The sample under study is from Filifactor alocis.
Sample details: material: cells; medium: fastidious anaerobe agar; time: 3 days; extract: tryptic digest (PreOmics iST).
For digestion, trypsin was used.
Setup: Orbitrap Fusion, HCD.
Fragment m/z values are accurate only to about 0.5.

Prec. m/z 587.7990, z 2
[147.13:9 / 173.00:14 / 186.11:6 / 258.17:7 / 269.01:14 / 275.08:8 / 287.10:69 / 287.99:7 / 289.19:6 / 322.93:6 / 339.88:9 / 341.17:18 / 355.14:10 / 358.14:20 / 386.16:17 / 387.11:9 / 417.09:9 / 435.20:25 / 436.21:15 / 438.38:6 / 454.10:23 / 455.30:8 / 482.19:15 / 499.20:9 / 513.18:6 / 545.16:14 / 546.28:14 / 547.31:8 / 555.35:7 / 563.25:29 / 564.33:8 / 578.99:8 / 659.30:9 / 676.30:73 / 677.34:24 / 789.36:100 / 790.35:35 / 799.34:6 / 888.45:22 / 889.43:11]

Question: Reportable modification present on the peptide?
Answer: Yes. To report: carbamidomethylation on C8.

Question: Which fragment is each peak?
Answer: 147.13 y1 +K | 275.08 y2 +Q | 435.20 y3 +C(+57.02) | 563.25 y4 +Q | 676.30 y5 +L | 789.36 y6 +L | 888.45 y7 +V | 173.00 b2 +DG | 287.10 b3 +N | 386.16 b4 +V | 499.20 b5 +L | 258.17 y2-NH3 | 417.09 y3-H2O | 545.16 y4-H2O | 546.28 y4-NH3 | 659.30 y5-NH3 | 269.01 b3-H2O | 482.19 b5-NH3 | 358.14 a4 | 578.99 parent-H2O²⁺ | 564.33 y4 13C | 677.34 y5 13C | 790.35 y6 13C | 889.43 y7 13C

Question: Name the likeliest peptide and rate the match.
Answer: DGNVLLQC(+57.02)QK
Probability: 99%

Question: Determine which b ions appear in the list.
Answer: b2, b3, b4 and b5.